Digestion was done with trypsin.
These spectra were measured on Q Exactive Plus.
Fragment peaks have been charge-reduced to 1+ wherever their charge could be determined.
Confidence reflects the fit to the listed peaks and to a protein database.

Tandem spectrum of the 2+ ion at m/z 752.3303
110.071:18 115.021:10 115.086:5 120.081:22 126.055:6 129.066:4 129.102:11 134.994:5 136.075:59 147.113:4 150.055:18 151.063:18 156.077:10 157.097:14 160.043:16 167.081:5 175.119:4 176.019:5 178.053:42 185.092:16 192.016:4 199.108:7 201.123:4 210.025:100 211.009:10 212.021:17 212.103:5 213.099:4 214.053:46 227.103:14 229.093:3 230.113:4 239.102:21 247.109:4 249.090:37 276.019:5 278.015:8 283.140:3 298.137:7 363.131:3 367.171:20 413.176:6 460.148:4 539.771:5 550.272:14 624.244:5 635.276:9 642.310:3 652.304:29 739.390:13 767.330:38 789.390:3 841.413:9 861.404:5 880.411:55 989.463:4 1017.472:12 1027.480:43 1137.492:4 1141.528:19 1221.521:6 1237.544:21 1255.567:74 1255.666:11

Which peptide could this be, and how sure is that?
TM[+15.9949]NNFLDREQYG
Certainty: secure

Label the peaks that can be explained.
1255.57 [y10], 136.08 [Imm-Y], 880.41 [y7], 1027.48 [y8], 767.33 [y6], 249.09 [b2], 652.30 [y5], 120.08 [Imm-F], 1237.54 [y10-H2O], 239.10 [y2], 1141.53 [y9], 185.09 [b2-CH4SO], 635.28 [y5-NH3], 413.18 [b4-CH4SO], 624.24 [b5], 1137.49 [b9], 460.15 [b4-NH3], 229.09 [int(NN)], 363.13 [b3]

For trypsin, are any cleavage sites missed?
1 left uncut: after R8.

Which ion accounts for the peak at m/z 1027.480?
The annotation at m/z 1027.480 is y8, which stands for the last 8 residues (FLDREQYG), charge 1+.